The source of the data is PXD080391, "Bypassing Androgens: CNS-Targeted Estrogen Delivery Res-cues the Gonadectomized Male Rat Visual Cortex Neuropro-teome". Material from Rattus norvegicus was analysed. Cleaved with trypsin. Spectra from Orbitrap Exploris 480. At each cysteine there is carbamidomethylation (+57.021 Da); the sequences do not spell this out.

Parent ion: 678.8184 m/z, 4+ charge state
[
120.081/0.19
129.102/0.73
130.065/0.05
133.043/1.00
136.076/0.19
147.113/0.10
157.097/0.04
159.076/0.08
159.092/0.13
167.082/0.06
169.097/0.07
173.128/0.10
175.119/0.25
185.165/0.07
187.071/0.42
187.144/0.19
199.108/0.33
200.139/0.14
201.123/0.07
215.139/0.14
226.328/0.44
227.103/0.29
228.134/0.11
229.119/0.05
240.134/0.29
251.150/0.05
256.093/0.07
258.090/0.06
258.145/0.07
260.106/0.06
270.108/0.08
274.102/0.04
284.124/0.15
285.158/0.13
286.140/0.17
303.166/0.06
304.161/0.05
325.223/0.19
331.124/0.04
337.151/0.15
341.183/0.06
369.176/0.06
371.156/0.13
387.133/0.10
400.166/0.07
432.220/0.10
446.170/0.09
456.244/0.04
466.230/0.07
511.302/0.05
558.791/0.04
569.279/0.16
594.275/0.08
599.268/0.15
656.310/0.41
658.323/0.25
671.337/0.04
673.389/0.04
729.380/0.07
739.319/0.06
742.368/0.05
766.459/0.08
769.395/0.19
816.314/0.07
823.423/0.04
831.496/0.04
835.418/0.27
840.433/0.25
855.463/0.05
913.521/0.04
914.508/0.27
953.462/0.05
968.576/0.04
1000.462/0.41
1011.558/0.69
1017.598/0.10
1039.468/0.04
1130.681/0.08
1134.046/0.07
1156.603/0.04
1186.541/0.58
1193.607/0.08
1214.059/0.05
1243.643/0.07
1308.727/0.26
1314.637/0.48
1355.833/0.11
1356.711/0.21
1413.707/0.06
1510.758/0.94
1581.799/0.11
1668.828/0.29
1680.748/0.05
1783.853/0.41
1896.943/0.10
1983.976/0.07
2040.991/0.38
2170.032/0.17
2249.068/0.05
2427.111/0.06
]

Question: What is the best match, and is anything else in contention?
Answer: EGVCPEGSIDSAPVKWCALSHQER
Reliability: secure, 99%
Alternative assignments: none

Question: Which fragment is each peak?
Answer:
133.043  imm C(cam)
1510.758  y12
129.102  internal GV-CO
1186.541  y9
1314.637  y10
187.071  b2
656.310  y5
1783.853  y15
1000.462  y8
2040.991  y18
199.108  internal PE-CO
227.103  internal PE
1668.828  y14
175.119  y1
840.433  y7
769.395  y6
325.223  internal PVK
2170.032  y19
286.140  b3
569.279  y4
599.268  internal PEGSID
284.124  internal PEG
371.156  internal PEGS
159.092  imm W
1581.799  y13
432.220  y3
387.133  internal CPE
1896.943  y16
446.170  b4
159.076  a2
169.097  internal AP
256.093  internal EGS-H2O
816.314  b8
258.145  a3
1983.976  y17
1134.046  y20 2+
260.106  internal VC
258.090  internal CP
2427.111  y21
1413.707  y11
229.119  internal ID
742.368  internal PVKWCA
511.302  internal PVKW
304.161  y2
1214.059  y21 2+
2249.068  y20-H2O
671.337  internal PVKWC
157.097  internal GV
274.102  internal EGS
Probably co-isolated: LSDQFHDILIR, 2+, precursor 678.87. Ions: b2 201.123, y6 766.459, y7 913.521, y9 1156.603, y10 1243.643